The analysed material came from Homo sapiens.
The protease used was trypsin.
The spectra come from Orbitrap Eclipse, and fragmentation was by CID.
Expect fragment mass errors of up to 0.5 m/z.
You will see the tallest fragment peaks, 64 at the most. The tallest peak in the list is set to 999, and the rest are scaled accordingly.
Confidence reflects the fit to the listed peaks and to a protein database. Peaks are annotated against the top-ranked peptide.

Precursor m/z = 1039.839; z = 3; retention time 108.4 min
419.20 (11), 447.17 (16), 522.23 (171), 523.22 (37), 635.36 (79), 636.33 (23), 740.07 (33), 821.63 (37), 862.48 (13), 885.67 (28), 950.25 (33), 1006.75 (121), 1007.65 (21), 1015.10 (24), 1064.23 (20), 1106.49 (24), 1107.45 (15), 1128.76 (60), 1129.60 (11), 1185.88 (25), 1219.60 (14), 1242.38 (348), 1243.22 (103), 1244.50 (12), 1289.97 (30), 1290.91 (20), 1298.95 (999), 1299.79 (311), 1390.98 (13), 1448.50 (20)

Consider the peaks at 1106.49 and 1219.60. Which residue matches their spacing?
The interval measures 113.11 and matches leucine or isoleucine (L/I), residue mass 113.08.

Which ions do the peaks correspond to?
522.23 (y(5)), 635.36 (y(6) +L), 862.48 (y(8) +NI), 1106.49 (y(10) +DE), 1219.60 (y(11) +I), 740.07 (b(11)++), 821.63 (b(12)++ +Y), 885.67 (b(13)++ +Q), 950.25 (b(14)++ +E), 1006.75 (b(15)++ +I), 1064.23 (b(16)++ +D), 1185.88 (b(18)++ +EN), 1242.38 (b(19)++ +I), 1298.95 (b(20)++ +L), 523.22 (y(5) isotope), 636.33 (y(6) isotope), 1107.45 (y(10) isotope)

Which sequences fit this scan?
(tmtpro)-VFVHGDDLSGFYQEIDENILPSDFG (prob. 99%)

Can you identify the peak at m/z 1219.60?
m/z 1219.60 represents y(11), namely the last 11 residues (IDENILPSDFG), charge 1+.

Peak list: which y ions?
y5, y6, y8, y10 and y11.

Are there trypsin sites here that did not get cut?
Zero.